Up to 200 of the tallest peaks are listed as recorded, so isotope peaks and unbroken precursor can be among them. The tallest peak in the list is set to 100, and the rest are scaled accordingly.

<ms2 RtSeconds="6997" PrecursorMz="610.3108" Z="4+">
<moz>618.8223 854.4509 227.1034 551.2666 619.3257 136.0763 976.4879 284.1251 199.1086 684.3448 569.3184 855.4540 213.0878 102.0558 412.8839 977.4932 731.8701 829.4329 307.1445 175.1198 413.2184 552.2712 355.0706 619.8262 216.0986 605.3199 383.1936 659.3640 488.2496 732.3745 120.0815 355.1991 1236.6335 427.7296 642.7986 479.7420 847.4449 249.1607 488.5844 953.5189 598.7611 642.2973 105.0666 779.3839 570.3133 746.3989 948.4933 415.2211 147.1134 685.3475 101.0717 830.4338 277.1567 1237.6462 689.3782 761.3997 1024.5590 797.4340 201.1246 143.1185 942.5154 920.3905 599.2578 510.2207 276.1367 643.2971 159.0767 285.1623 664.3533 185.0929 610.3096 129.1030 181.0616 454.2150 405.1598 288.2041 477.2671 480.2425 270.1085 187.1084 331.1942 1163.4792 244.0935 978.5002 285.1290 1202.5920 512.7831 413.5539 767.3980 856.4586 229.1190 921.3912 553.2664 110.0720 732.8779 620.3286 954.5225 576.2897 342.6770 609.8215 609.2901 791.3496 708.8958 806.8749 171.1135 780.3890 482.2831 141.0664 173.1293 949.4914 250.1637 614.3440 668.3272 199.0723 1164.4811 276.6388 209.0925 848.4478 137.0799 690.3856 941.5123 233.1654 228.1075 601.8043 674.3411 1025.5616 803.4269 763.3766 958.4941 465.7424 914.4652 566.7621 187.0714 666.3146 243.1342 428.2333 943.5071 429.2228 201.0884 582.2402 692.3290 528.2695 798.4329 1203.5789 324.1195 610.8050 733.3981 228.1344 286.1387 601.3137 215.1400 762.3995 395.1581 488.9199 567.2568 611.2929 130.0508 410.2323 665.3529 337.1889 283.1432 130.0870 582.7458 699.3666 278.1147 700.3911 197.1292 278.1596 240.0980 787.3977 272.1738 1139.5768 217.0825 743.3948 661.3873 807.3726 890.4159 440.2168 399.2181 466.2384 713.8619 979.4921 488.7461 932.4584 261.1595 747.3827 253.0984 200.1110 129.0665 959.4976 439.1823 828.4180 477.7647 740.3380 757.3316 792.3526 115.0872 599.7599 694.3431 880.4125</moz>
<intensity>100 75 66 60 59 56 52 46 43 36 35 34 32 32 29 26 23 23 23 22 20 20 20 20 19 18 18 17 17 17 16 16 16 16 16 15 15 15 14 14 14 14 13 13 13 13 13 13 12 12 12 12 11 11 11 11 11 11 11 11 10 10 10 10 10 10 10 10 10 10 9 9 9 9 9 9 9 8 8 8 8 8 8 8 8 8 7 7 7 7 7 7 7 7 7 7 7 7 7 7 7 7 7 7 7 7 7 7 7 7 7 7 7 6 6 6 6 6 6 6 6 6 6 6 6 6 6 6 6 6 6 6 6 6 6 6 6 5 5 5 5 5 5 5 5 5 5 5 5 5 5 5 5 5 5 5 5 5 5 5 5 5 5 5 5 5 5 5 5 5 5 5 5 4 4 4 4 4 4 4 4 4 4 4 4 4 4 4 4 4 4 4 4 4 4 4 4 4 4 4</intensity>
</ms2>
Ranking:
- SQGRFLGTEPEPDAVGLDSGHIR (0.99)
Backbone bonds with an ion: 18 of 22
Species: Homo sapiens
Precursor neutral mass: 2437.214 Da
Ion assignments: Q immonium at 101.0717, E immonium at 102.0558, H immonium at 110.0720, F immonium at 120.0815, GT-H2O internal at 141.0664, LG-CO internal at 143.1185, GT internal at 159.0767, LG internal at 171.1135, y1 at 175.1198, PD-CO internal at 185.0929, DA internal at 187.0714, b2-NH3 at 199.0723, EP-CO internal at 199.1086, EP-CO internal M+1 at 200.1110, LD-CO internal at 201.1246, EP-H2O internal at 209.0925, PD internal at 213.0878, b2 at 216.0986, EP internal at 227.1034, EP internal M+1 at 228.1075, AVG internal at 228.1344, LD internal at 229.1190, FL-CO internal at 233.1654, FL internal at 261.1595, PDA internal at 284.1251, PDA internal M+1 at 285.1290, y5 2+ at 285.1623, DAV internal at 286.1387, y2 at 288.2041, y6 2+ at 342.6770, PDAV internal at 383.1936, y7 2+ at 399.2181, y12 3+ at 412.8839, y12 3+ M+1 at 413.2184, y12 3+ M+2 at 413.5539, b8-H2O 2+ at 415.2211, y8 2+ at 427.7296, y8 2+ M+1 at 428.2333, b4 at 429.2228, PEPD internal at 439.1823, PDAVG internal at 440.2168, y9 2+ at 477.2671, y9 2+ M+1 at 477.7647, b9-H2O 2+ at 479.7420, b9-H2O 2+ M+1 at 480.2425, y4 at 482.2831, y14 3+ at 488.2496, y14 3+ M+1 at 488.5844, y14 3+ M+2 at 488.9199, PEPDA internal at 510.2207, y10 2+ at 512.7831, b10-H2O 2+ at 528.2695, y5 at 569.3184, b5 at 576.2897, PEPDAV internal at 609.2901, precursor 4+ at 610.3096, y12 2+ at 618.8223, y12 2+ M+1 at 619.3257, y12 2+ M+2 at 619.8262, y12 2+ M+3 at 620.3286, y13-H2O 2+ at 674.3411, y6 at 684.3448, y6 M+1 at 685.3475, b6 at 689.3782, b6 M+1 at 690.3856, y14 2+ at 731.8701, y14 2+ M+1 at 732.3745, y14 2+ M+2 at 732.8779, b7 at 746.3989, y7 at 797.4340, y7 M+1 at 798.4329, b8-H2O at 829.4329, b8-H2O M+1 at 830.4338, b8 at 847.4449, b8 M+1 at 848.4478, y8 at 854.4509, y8 M+1 at 855.4540, y8 M+2 at 856.4586, a9 at 948.4933, a9 M+1 at 949.4914, y9 at 953.5189, y9 M+1 at 954.5225, b9 at 976.4879, b9 M+1 at 977.4932, b9 M+2 at 978.5002, y10 at 1024.5590, y10 M+1 at 1025.5616, y11 at 1139.5768, b11 at 1202.5920, y12 at 1236.6335, y12 M+1 at 1237.6462

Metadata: The sample analysed here came from Homo sapiens. Digestion was done with trypsin. Fragmentation used: HCD.